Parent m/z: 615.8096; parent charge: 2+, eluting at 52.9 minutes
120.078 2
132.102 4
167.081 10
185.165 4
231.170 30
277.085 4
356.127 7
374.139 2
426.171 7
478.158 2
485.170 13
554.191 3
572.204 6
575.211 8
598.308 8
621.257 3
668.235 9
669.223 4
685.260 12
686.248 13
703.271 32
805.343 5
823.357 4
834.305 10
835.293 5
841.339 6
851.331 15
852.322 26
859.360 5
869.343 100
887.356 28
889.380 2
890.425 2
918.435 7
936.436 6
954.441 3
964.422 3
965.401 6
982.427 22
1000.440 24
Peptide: QPM[Oxidation]ESNPSIVL
Probability correct: 90%
Modified residues: oxidation on M3 | Formula: C52H87N13O19S | Theoretical neutral mass: 1229.5962 Da | Error: +6.9 ppm | Explained intensity: 70% | Bonds covered: 4 of 10 | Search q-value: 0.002 | Residues whose order the peaks leave open: Q1-N6, P7-S8
Assignments:
132.102 y1
231.170 y2
277.085 int. M[Oxidation]E
356.127 b3-17
374.139 int. PM[Oxidation]E
478.158 int. M[Oxidation]ESN
485.170 b4-17
572.204 b5-17
575.211 int. PM[Oxidation]ESN
685.260 b6-18
686.248 b6-17
703.271 b6
823.357 b8-64
859.360 a8
869.343 b8-18
887.356 b8
936.436 b9-64
982.427 b9-18
1000.440 b9

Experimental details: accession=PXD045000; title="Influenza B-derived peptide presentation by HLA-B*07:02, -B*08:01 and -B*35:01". Sample: Homo sapiens. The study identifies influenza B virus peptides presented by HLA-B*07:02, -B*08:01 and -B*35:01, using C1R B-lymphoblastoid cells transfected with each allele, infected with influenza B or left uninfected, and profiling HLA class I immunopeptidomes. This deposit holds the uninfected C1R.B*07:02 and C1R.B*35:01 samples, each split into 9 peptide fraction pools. The analysis was done without digesting the sample with a protease. MS instrument: Q Exactive.